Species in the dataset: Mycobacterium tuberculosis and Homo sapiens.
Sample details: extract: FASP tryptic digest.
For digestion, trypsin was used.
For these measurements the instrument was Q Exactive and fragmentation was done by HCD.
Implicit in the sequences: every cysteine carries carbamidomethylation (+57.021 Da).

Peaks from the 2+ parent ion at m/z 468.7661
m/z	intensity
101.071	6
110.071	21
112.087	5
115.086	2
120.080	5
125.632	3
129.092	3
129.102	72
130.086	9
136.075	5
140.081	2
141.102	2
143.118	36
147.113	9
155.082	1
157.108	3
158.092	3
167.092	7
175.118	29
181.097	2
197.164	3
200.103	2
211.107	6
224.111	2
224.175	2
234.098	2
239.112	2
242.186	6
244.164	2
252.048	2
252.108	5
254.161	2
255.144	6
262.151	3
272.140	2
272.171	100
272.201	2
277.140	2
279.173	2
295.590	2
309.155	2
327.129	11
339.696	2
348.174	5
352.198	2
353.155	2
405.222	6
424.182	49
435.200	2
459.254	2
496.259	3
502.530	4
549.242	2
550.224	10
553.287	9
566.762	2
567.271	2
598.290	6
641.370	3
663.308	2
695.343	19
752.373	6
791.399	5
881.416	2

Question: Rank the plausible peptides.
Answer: KIPPNDPR
Conf.: 95%
Close rivals: none close

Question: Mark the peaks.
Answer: 175.118 [y1], 272.171 [y2], 598.290 [y5], 695.343 [y6], 348.174 [y6++], 242.186 [b2], 157.108 [y1-H2O], 158.092 [y1-NH3], 254.161 [y2-H2O], 255.144 [y2-NH3], 791.399 [y7-NH3], 224.175 [b2-H2O], 309.155 [internal PPN], 327.129 [internal PND], 424.182 [internal PPND], 112.087 [Imm-R-NH3]

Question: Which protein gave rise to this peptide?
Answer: Eosinophil peroxidase (EPX, P11678, Homo sapiens), residues 267 to 274; number of other genes with the same peptide: 1.

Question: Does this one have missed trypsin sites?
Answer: n = 1; after K1.